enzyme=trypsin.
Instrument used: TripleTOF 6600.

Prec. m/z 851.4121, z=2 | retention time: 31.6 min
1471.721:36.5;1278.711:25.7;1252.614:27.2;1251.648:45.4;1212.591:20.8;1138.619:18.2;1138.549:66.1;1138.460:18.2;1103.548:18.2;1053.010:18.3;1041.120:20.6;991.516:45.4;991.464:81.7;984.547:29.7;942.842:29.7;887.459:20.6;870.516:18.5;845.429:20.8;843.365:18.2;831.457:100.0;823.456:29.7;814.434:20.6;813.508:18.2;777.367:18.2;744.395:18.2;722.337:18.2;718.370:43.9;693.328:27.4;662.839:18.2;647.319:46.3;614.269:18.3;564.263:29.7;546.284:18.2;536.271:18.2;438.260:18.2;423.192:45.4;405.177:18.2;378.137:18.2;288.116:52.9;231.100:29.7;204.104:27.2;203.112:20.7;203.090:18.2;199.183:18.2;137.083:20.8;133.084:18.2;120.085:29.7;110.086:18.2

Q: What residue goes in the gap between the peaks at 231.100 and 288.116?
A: The observed gap, 57.016, agrees with the residue mass of glycine (G), 57.021.

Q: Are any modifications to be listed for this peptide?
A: Yes, the peptide bears carbamidomethylation on C7.

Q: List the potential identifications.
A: {"TEGYLFC[Carbamidomethyl]LASDQGLK": "very strong, 99%"}

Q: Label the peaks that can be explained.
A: 231.100 (b2) | 288.116 (b3) | 536.271 (a5) | 564.263 (b5) | 647.319 (y6) | 693.328 (b6-H2O) | 718.370 (y7) | 814.434 (y8-NH3) | 831.457 (y8) | 991.464 (y9) | 1138.549 (y10) | 1251.648 (y11) | 1471.721 (y13)

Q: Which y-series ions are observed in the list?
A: y6, y7, y8, y9, y10, y11 and y13.